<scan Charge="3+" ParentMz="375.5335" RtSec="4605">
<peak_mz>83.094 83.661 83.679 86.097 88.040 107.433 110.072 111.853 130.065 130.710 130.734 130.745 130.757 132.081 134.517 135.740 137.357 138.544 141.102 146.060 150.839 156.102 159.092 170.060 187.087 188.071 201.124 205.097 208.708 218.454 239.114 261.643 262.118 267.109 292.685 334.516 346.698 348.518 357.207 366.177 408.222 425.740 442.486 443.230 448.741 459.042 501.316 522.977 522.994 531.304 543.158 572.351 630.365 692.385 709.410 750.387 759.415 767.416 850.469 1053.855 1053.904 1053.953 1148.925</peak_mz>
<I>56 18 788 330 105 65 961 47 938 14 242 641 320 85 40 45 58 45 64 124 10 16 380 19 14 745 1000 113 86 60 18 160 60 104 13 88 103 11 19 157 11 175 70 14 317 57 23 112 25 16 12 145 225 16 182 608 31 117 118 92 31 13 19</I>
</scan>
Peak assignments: 86.10 immonium L/I | 88.04 a1 | 110.07 immonium H | 159.09 immonium W | 187.09 y1-H2O | 201.12 a2 | 205.10 y1 | 239.11 int(HE-CO) | 262.12 y2 | 267.11 int(HE) | 366.18 b3 | 448.74 y7++ | 531.30 y4 | 750.39 b6 | 759.42 y6
Sequences that fit: {"DIHEVRIGW": "very strong"}
Elemental formula: C51H77N15O14 | Theoretical neutral mass: 1123.5774 Da | Mass error: +1.1 ppm | Explained intensity: 40% | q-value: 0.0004 | Protein: Heterogeneous nuclear ribonucleoprotein U (HNRNPU, Q00839) | Measured neutral mass: 1123.579 Da | Order not fixed by the main ion series: D1-I2, E4-V5

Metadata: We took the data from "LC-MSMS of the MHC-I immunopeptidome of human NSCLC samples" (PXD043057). The biological source of the sample is Homo sapiens. The sample: material: lung tumor tissue; clinical group: non-small cell lung carcinoma; extract: MHC class I immunoprecipitation (W6/32), eluted peptides. Note that the peptides were measured with no protease digestion. Data were collected on orbitrap.